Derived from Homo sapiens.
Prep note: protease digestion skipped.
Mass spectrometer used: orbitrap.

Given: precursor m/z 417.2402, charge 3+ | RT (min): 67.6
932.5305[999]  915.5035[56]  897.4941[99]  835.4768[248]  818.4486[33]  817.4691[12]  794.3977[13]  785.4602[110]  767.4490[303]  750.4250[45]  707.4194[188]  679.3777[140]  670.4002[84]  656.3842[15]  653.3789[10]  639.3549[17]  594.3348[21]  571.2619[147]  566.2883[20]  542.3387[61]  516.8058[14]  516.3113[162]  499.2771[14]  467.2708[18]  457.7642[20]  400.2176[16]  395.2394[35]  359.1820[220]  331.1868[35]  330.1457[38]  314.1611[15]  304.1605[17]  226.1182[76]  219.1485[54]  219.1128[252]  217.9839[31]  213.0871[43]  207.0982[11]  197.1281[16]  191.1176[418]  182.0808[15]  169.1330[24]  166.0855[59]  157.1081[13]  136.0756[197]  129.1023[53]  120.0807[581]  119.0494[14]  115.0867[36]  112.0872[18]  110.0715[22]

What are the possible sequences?
AFVPQLRSGKF
Probability correct: 99%
Runners-up: nothing close

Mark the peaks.
mz,ion
112.0872,immonium R-NH3
120.0807,immonium F
166.0855,y1
169.1330,internal VP-CO
191.1176,a2
197.1281,internal VP
219.1128,b2
226.1182,internal PQ
457.7642,y8-H2O^2
594.3348,y5
639.3549,b6-NH3
707.4194,y6
817.4691,y7-H2O
818.4486,y7-NH3
835.4768,y7
915.5035,y8-NH3
932.5305,y8

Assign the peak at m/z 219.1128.
It is b2 at m/z 219.1128: the first 2 residues (AF), charge 1+.

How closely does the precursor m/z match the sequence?
We calculate m/z 417.2399, so the error is +0.7 ppm.

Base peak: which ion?
The peak at m/z 932.5305 is y8: the last 8 residues (PQLRSGKF), charge 1+.

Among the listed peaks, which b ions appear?
b2.